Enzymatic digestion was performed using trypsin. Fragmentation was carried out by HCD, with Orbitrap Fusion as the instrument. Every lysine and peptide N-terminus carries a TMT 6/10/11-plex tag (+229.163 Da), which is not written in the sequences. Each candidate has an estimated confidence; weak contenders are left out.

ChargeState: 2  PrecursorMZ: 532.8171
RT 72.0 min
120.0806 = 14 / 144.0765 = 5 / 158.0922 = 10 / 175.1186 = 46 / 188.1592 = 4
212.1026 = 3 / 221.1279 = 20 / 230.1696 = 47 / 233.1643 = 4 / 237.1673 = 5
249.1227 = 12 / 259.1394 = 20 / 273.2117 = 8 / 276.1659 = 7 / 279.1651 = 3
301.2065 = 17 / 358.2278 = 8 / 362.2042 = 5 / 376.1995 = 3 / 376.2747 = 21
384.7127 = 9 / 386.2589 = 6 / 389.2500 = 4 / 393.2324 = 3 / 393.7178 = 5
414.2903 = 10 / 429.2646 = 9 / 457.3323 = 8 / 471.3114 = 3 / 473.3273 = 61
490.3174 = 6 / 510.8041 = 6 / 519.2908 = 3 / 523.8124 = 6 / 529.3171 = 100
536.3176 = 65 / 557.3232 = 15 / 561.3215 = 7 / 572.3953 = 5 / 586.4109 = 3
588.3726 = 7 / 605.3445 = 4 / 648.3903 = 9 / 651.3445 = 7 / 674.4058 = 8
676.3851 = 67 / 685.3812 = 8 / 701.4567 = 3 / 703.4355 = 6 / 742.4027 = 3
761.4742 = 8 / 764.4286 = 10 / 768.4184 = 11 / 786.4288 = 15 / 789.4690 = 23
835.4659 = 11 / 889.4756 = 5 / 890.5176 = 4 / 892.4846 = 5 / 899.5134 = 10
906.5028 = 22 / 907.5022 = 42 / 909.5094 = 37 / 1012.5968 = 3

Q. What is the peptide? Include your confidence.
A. ALDFITR (prob. 99%)

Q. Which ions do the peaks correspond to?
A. immonium F at 120.0806, y1-NH3 at 158.0922, y1 at 175.1186, whole tag at 230.1696, y2-NH3 at 259.1394, a1 at 273.2117, y2 at 276.1659, b1 at 301.2065, FIT internal at 362.2042, y3 at 389.2500, b2 at 414.2903, y4-NH3 at 519.2908, p-H2O^2 at 523.8124, b3 at 529.3171, y4 at 536.3176, a4 at 648.3903, y5 at 651.3445, b4 at 676.3851, a5 at 761.4742, y6 at 764.4286, b5 at 789.4690, b6 at 890.5176